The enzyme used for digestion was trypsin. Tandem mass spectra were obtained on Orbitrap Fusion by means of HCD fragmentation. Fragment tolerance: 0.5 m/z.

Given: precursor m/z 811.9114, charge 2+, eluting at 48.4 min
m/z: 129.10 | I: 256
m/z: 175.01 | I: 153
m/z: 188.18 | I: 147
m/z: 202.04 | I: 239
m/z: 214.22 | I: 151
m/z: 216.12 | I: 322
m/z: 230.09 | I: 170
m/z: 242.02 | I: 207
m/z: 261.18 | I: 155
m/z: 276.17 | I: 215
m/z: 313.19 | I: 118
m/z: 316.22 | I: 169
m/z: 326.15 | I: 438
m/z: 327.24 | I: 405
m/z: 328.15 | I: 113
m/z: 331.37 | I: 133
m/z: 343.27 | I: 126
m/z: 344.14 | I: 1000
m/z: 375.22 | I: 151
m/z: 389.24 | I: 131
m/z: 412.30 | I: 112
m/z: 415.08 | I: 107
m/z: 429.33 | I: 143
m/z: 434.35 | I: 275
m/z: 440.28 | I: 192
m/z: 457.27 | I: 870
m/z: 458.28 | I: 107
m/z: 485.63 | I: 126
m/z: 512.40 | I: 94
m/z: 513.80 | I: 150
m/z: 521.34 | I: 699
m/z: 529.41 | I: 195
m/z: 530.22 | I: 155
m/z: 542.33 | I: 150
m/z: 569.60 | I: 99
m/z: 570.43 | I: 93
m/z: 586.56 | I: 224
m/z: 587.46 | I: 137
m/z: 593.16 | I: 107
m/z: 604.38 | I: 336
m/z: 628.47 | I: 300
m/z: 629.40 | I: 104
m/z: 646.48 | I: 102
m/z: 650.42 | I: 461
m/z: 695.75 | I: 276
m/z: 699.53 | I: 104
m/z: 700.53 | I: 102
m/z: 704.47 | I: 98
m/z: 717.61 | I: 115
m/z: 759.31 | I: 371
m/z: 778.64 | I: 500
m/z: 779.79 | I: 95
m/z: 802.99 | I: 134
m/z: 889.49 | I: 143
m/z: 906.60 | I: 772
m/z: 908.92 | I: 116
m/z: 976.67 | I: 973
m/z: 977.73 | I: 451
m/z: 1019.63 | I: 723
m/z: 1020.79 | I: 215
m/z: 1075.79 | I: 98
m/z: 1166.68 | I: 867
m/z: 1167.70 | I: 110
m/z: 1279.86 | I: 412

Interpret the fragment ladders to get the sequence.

Given a precursor m/z of 811.9114 and a charge of 2+, the neutral mass equals 1621.808 Da.

y-ion series, C-terminus onward, starting at 19.018 (water plus a proton):
y1 175.01: +155.99 = R
y2 276.17: +101.16 = T
y4 434.35: +158.18 = perhaps A + S, or G + T (order unknown)
y5 521.34: +86.99 = S
y6 650.42: +129.08 = E
y7 778.64: +128.22 = K/Q
y8 906.60: +127.96 = K/Q
y9 1019.63: +113.03 = L/I
y10 1166.68: +147.05 = F
y11 1279.86: +113.18 = L/I
Going from the last y ion to the whole peptide (MH+): 342.96 = residues left unassigned

b series | from N-terminus | start H+ (1.007):
b2 216.12: +215.11 = perhaps K/Q + S, or N + T (order unknown)
b3 344.14: +128.02 = K/Q
b4 457.27: +113.13 = L/I
b5 604.38: +147.11 = F
b6 717.61: +113.23 = L/I

The steps fix [gap 215.11](K/Q)LFL(K/Q)(K/Q)ES[gap 158.18]TR, where a mass stands for residues that they leave open. I and L are not distinguished.

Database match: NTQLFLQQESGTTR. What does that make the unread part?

215.11 = NT (calculated 215.091)
158.18 = GT (calculated 158.069)
The peptide's calculated mass is 1621.806 Da.

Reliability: 0.99
Marked peaks:
- 175.01: y1
- 188.18: a2
- 216.12: b2
- 276.17: y2
- 316.22: a3
- 326.15: b3-H2O
- 344.14: b3
- 429.33: a4
- 434.35: y4
- 440.28: b4-NH3
- 457.27: b4
- 458.28: b4 isotope
- 521.34: y5
- 586.56: b5-H2O
- 604.38: b5
- 650.42: y6
- 699.53: b6-H2O
- 704.47: y12++
- 717.61: b6
- 778.64: y7
- 779.79: y7 isotope
- 802.99: parent-H2O++
- 889.49: y8-NH3
- 906.60: y8
- 1019.63: y9
- 1020.79: y9 isotope
- 1166.68: y10
- 1167.70: y10 isotope
- 1279.86: y11